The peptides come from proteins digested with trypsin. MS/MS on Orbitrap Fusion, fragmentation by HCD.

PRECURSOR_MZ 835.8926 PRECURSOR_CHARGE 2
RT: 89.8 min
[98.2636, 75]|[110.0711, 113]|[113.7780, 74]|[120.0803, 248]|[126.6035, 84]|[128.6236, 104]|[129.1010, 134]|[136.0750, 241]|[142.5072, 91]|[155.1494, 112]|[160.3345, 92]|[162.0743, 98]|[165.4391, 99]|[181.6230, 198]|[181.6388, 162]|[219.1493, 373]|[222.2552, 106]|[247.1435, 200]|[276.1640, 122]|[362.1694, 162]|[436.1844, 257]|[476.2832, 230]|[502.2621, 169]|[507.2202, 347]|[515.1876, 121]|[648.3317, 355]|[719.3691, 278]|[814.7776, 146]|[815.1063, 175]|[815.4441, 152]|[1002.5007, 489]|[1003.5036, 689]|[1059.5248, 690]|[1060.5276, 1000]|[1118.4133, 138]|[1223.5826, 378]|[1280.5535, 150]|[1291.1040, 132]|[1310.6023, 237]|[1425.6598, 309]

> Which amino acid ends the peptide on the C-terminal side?
That is arginine (R).

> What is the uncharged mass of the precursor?
The neutral mass is 1669.771 Da, from (m/z − 1.00728) × 2.

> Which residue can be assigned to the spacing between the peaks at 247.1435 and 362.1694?
A difference of 115.0259 is observed; it matches aspartate (D), residue mass 115.0269.

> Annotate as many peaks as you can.
1059.5248 is y10+, 1002.5007 is y9+, 219.1493 is a2+, 648.3317 is y6+, 719.3691 is y7+, 120.0803 is immonium F, 136.0750 is immonium Y, 476.2832 is y4+, 247.1435 is b2+, 362.1694 is b3+, 276.1640 is y2+

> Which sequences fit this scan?
VFDSYGPWAGDISTR, almost certain

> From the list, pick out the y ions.
y2, y4, y6, y7, y9 and y10.

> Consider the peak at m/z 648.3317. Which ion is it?
The ion at m/z 648.3317 is y6+, corresponding to the last 6 residues (GDISTR), charge 1+.

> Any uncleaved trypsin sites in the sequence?
The peptide contains none.